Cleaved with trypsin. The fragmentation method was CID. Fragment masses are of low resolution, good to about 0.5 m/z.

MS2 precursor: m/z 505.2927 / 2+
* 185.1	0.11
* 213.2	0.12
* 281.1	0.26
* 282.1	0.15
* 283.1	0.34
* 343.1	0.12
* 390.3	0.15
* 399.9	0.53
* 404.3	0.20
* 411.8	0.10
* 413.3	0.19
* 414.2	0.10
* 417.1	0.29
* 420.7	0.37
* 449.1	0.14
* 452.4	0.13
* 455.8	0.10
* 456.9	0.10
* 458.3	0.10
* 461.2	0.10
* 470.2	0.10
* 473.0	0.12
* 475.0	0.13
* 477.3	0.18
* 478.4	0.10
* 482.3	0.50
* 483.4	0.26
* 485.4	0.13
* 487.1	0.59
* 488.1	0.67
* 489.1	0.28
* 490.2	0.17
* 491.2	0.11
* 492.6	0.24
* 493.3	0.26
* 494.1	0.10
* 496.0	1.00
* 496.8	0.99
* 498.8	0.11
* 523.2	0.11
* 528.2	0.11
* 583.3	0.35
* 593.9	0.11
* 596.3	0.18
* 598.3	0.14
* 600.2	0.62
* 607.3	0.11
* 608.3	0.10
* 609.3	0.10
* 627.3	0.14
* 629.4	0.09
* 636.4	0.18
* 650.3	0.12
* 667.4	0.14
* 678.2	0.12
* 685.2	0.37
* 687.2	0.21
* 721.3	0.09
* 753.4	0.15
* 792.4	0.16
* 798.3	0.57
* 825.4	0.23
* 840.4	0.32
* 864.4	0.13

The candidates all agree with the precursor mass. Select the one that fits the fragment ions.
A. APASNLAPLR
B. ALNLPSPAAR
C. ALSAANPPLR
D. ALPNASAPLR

Answer C: ALSAANPPLR. b and y ions matched: 1 for A, 8 for B, 10 for C and 5 for D.

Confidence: firm
Assignments: 482.3 = y4, 596.3 = y5, 667.4 = y6, 825.4 = y8, 413.3 = y8^2+, 185.1 = b2, 343.1 = b4, 528.2 = b6, 607.3 = b7-H2O, 496.0 = p-H2O^2+